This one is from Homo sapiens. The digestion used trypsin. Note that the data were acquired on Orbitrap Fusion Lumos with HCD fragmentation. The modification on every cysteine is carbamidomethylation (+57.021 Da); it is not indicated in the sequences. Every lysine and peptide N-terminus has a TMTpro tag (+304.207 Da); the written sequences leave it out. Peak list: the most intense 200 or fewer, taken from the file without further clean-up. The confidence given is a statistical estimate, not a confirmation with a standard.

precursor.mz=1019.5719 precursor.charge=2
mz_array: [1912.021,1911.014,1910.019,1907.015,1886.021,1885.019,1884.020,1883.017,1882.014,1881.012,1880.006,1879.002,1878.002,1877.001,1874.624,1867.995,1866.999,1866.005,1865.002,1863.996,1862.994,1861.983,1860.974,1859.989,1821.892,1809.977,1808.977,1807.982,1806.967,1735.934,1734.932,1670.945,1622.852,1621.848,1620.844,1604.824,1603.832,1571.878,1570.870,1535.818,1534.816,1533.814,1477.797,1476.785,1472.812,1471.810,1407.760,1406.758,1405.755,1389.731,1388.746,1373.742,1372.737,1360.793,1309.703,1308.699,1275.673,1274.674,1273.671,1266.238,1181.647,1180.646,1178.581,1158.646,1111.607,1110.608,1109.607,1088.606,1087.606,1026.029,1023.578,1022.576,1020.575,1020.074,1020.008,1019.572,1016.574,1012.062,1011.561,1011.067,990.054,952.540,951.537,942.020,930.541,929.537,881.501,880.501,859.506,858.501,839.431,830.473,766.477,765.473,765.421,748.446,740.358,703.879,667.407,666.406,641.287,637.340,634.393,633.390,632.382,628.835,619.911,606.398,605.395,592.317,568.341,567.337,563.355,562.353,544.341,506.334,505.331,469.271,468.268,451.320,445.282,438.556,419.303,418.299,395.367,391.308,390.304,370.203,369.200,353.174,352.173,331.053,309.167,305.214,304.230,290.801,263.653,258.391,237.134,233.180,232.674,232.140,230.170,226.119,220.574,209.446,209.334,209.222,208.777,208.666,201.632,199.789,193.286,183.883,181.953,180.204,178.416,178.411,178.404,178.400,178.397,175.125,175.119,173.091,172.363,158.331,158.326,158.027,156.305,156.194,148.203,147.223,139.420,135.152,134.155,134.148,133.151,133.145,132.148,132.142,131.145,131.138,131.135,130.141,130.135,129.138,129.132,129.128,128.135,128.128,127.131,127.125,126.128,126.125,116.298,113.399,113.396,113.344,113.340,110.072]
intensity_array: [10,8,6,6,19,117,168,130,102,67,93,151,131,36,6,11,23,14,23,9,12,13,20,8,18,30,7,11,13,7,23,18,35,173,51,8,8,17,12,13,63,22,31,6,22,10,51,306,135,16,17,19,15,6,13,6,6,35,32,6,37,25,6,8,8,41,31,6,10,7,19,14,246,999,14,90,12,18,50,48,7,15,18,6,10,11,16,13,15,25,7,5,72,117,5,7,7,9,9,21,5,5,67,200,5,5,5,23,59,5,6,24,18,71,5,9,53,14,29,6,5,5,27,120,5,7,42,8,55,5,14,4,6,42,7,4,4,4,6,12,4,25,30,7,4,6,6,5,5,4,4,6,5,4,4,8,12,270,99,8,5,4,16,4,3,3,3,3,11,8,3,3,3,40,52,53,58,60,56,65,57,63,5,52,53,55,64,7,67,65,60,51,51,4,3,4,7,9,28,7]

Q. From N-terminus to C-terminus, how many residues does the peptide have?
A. It has 18 residues.

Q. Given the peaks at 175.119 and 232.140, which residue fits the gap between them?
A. The match is glycine (G): gap 57.021, residue mass 57.021.

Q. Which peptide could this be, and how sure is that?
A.
- LSGAPQASAADVVVVHGR	0.99

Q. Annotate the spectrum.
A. 110.072 H immonium, 126.125 tag reporter, 126.128 tag reporter, 127.125 tag reporter, 127.131 tag reporter, 128.128 tag reporter, 128.135 tag reporter, 129.128 tag reporter, 129.132 tag reporter, 129.138 tag reporter, 130.135 tag reporter, 130.141 tag reporter, 131.135 tag reporter, 131.138 tag reporter, 131.145 tag reporter, 132.142 tag reporter, 132.148 tag reporter, 133.145 tag reporter, 133.151 tag reporter, 134.148 tag reporter, 134.155 tag reporter, 135.152 tag reporter, 175.119 y1, 226.119 internal GAP, 232.140 y2, 305.214 cleaved tag, 352.173 y3-NH3, 353.174 y3-NH3 M+1, 369.200 y3, 370.203 y3 M+1, 390.304 a1, 391.308 a1 M+1, 418.299 b1, 419.303 b1 M+1, 468.268 y4, 469.271 y4 M+1, 505.331 b2, 506.334 b2 M+1, 544.341 b3-H2O, 562.353 b3, 563.355 b3 M+1, 567.337 y5, 568.341 y5 M+1, 605.395 a4, 606.398 a4 M+1, 633.390 b4, 634.393 b4 M+1, 666.406 y6, 667.407 y6 M+1, 748.446 y7-NH3, 765.473 y7, 766.477 y7 M+1, 858.501 b6, 859.506 b6 M+1, 880.501 y8, 929.537 b7, 930.541 b7 M+1, 951.537 y9, 952.540 y9 M+1, 1011.067 precursor-NH3(2+), 1011.561 precursor-NH3(2+) M+1, 1012.062 precursor-NH3(2+) M+2, 1016.574 b8, 1019.572 precursor(2+), 1022.576 y10, 1087.606 b9, 1088.606 b9 M+1, 1109.607 y11, 1110.608 y11 M+1, 1111.607 y11 M+2, 1158.646 b10, 1180.646 y12, 1181.647 y12 M+1, 1273.671 b11, 1274.674 b11 M+1, 1275.673 b11 M+2, 1308.699 y13, 1372.737 b12, 1373.742 b12 M+1, 1405.755 y14, 1471.810 b13, 1476.785 y15, 1533.814 y16, 1570.870 b14, 1571.878 b14 M+1, 1603.832 y17-NH3, 1604.824 y17-NH3 M+1, 1620.844 y17

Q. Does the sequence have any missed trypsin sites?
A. Zero missed sites.

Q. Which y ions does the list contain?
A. y1, y2, y3, y4, y5, y6, y7, y8, y9, y10, y11, y12, y13, y14, y15, y16 and y17.